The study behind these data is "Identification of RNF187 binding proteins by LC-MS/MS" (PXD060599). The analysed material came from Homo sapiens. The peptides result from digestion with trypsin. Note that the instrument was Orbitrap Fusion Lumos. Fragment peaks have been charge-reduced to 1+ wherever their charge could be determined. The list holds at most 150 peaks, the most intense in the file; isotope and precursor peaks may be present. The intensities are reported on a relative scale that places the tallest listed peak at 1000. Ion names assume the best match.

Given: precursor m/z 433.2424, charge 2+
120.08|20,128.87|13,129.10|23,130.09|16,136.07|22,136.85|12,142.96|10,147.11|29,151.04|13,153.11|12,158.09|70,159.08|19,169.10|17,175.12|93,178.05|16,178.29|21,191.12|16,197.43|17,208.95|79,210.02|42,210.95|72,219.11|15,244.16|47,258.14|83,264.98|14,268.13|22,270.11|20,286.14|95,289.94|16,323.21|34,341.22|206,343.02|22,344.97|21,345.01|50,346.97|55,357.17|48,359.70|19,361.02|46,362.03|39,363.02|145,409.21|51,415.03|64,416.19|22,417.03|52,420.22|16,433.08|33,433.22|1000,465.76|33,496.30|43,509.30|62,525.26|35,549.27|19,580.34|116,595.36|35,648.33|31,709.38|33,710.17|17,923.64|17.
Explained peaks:
  147.11 y1 +K
  244.16 y2 +P
  341.22 y3 +P
  509.30 y5 +PA
  580.34 y6 +A
  709.38 y7 +E
  286.14 b2 +K[Formyl]E
  357.17 b3 +A
  525.26 b5 +PA
  130.09 y1-NH3
  323.21 y3-H2O
  268.13 b2-H2O
  129.10 a1
  258.14 a2
Likeliest peptide: K[Formyl]EAPAPPK
Confidence: 0.90
PTMs: formylation on K1
Error: -0.3 ppm
Protein: Large ribosomal subunit protein uL23 (RPL23A, P62750)
Position in protein: 7-14
Organism: Homo sapiens
Observed mass: 864.470 Da
Order not shown by the fragments: P4-A5